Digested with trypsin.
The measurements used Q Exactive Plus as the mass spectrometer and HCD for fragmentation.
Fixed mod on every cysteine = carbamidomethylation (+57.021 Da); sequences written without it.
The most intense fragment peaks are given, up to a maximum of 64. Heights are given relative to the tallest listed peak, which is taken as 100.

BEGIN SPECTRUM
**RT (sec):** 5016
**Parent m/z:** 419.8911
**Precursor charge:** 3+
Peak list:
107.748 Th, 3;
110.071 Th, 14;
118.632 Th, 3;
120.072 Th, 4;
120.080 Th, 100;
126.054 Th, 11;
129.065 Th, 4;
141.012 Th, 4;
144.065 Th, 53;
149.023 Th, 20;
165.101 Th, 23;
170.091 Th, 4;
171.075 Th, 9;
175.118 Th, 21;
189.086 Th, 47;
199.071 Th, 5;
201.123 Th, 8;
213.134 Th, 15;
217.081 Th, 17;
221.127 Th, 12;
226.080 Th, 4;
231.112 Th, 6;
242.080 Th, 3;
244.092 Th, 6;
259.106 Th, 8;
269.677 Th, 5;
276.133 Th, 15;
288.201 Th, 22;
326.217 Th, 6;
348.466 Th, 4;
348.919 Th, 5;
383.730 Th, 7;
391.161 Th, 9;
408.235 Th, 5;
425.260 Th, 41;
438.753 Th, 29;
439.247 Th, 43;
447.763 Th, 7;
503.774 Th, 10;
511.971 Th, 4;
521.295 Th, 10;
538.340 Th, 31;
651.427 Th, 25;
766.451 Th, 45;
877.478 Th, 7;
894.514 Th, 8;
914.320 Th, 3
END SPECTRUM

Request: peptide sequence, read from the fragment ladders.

Precursor (3+) at m/z 419.8911: neutral mass 1256.651 Da.

From the C-terminus, the y series, with water plus one proton (19.018) as its origin:
y1 175.118: +156.100 = R
y2 288.201: +113.083 = L/I
y3 425.260: +137.059 = H
y4 538.340: +113.080 = L/I
y5 651.427: +113.087 = L/I
y6 766.451: +115.024 = D
y7 894.514: +128.063 = Q
Gap from the last y ion to MH+: 363.14 = a stretch of undetermined residues

So far the sequence reads <gap 363.14>QDLLHLR, with masses in place of the unread parts. Read L as L or I.

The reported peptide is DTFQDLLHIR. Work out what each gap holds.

Gap 363.14 -> DTF (363.143)
The peptide's calculated mass is 1256.651 Da.

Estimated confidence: almost certain
Peak assignments:
mz,ion
110.071,immonium H
120.080,immonium F
175.118,y1+
189.086,a2+
199.071,b2-H2O+
213.134,y3++
217.081,b2+
244.092,QD internal
269.677,y4++
276.133,FQ internal
288.201,y2+
326.217,y5++
383.730,y6++
391.161,FQD internal
408.235,y3-NH3+
425.260,y3+
438.753,y7-H2O++
439.247,y7-NH3++
447.763,y7++
521.295,y8++
538.340,y4+
651.427,y5+
766.451,y6+
877.478,y7-NH3+
894.514,y7+